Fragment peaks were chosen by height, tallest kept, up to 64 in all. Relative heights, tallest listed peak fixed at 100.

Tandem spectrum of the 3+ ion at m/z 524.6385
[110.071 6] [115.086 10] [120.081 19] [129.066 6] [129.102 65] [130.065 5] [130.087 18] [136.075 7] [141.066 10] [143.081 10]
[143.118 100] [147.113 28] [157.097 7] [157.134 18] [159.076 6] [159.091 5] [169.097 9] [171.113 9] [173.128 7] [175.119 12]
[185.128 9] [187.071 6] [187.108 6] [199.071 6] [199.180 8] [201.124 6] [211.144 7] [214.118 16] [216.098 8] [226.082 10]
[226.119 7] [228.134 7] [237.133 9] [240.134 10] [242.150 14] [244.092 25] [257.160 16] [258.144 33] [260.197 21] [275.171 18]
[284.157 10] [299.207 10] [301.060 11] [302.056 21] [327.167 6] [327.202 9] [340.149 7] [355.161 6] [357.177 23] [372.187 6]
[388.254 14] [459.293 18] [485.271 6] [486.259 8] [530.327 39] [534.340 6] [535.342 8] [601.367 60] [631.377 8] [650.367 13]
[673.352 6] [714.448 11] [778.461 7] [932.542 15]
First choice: GINELLSTLKQDLK
Estimated confidence: very likely
Other possibilities: -
Elemental formula: C69H122N18O23 | Calculated mass: 1570.8930 Da | Precursor mass error: +0.4 ppm | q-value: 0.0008 | From protein: Ferrous iron transport protein B (feoB, A0A0B6A6R0) | Protein positions: 147-160 | Organism: Priestia megaterium | Order not shown by the fragments: G1-I2, N3-L6, S7-L9, K10-D12
Peak labels: 129.102 is y1-H2O | 130.087 is y1-NH3 | 143.118 is a2 | 147.113 is y1 | 171.113 is b2 | 257.160 is a3 | 260.197 is y2 | 357.177 is internal INE | 372.187 is internal KQD | 485.271 is y4-H2O | 486.259 is y4-NH3 | 631.377 is y5 | 932.542 is y8
Apparently also in the isolation window: ADVQGSVEALAAALQK (3+), giving 187.071 is b2 | 275.171 is y2 | 388.254 is y3 | 459.293 is y4 | 530.327 is y5 | 601.367 is y6 | 714.448 is y7

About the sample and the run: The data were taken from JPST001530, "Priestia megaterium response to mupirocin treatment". The sample derives from Priestia megaterium NBRC 15308 = ATCC 14581. The proteins underwent trypsin digestion. For these measurements the instrument was Q Exactive.